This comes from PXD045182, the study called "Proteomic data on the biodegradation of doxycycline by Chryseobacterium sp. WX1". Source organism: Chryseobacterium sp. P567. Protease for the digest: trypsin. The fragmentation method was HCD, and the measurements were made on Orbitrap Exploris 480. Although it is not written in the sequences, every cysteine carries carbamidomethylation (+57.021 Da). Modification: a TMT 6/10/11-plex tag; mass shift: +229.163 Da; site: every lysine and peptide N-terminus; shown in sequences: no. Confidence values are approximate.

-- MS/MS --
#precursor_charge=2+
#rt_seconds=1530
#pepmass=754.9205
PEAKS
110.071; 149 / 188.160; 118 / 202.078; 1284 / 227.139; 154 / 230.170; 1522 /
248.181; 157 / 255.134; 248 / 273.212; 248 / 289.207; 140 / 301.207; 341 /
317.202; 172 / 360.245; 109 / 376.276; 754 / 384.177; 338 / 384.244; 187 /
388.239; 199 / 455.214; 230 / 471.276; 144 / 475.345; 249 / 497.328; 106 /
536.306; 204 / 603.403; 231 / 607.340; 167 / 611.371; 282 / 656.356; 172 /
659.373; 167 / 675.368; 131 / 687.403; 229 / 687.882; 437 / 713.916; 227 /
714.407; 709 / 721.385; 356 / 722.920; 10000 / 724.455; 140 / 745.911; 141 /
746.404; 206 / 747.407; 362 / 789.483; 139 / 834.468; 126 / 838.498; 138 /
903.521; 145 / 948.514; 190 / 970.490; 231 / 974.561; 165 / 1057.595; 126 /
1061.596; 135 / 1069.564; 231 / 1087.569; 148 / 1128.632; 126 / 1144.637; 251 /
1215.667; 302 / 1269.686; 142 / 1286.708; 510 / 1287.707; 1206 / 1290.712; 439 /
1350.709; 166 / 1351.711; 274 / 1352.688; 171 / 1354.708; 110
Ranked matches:
1) AM[Oxidation]LNINACK 90%
PTMs: oxidation on M2 | Precursor error: +0.5 ppm | Bonds covered: 8 of 8 | Residues the ladder does not order: none
Peak identities: y1 376.276, y2 536.306, y3 607.340, y4 721.385, y5 834.468, y6 948.514, y7 1061.596, b1 301.207, b4 675.368, y8-CH4SO 1144.637, b2-CH4SO 384.244, b3-CH4SO 497.328, b4-CH4SO 611.371, b5-CH4SO 724.455, b6-CH4SO 838.498, b8-CH4SO 1069.564, a1 273.212, precursor-CH4SO^2 722.920, precursor-H2O^2 745.911, precursor-NH3^2 746.404, intact tag 230.170